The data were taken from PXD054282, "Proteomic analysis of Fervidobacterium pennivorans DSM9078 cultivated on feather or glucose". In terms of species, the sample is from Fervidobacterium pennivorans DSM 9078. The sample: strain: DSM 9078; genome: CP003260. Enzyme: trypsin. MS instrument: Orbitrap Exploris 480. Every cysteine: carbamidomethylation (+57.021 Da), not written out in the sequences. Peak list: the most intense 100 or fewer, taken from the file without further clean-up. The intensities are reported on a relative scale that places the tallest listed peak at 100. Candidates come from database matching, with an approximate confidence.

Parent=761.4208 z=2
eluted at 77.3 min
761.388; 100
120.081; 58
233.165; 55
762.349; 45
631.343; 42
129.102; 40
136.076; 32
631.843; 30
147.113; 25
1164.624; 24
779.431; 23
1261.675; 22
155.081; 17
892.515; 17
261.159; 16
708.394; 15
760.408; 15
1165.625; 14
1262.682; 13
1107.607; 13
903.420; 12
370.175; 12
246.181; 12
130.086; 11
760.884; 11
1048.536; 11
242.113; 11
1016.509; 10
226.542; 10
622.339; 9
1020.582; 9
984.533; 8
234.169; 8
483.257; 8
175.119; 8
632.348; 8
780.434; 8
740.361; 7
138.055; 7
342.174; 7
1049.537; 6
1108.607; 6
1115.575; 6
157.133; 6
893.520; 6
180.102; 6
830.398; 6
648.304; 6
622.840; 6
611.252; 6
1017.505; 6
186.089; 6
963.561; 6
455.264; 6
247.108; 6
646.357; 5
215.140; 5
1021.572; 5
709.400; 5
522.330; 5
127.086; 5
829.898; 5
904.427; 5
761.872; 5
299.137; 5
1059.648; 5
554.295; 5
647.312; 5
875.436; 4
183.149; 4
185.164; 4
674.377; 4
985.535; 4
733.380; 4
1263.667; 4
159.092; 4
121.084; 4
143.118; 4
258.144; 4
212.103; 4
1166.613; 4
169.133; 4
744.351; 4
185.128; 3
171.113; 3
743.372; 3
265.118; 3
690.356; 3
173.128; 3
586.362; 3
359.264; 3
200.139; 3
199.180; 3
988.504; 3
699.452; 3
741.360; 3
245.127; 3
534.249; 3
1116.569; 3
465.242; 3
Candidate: FLPGSGALAGEYLVK
Probability: 99%
Lower-ranked matches: none
Chemical formula: C72H112N16O20
Error: +2.1 ppm
Share of listed intensity explained: 57%
Cleavages seen: 12 of 14
Protein match: L-glutamate gamma-semialdehyde dehydrogenase (Ferpe_1995, H9UEV0)
Protein positions: 241-255
Organism: Fervidobacterium pennivorans
Observed mass: 1520.827 Da
Cleavage: one end was not made by the enzyme
Residues whose order the peaks leave open: F1-L2, G10-E11
Fragment assignments:
mz,ion
120.081,imm F
121.084,imm F isotope
127.086,int(PG-28)
129.102,y1-18
130.086,y1-17
136.076,imm Y
147.113,y1
155.081,int(PG)
157.133,int(AL-28)
185.128,int(AL)
233.165,a2
234.169,a2 isotope
242.113,int(PGS)
246.181,y2
261.159,b2
299.137,int(PGSG)
359.264,y3
370.175,int(PGSGA)
483.257,int(PGSGAL)
522.330,y4
622.339,y13-18^2
622.840,y13-18^2 isotope
631.343,y13^2
631.843,y13^2 isotope
632.348,y13^2 2nd isotope
708.394,y6
709.400,y6 isotope
779.431,y7
780.434,y7 isotope
892.515,y8
893.520,y8 isotope
963.561,y9
1020.582,y10
1107.607,y11
1108.607,y11 isotope
1164.624,y12
1165.625,y12 isotope
1261.675,y13
1262.682,y13 isotope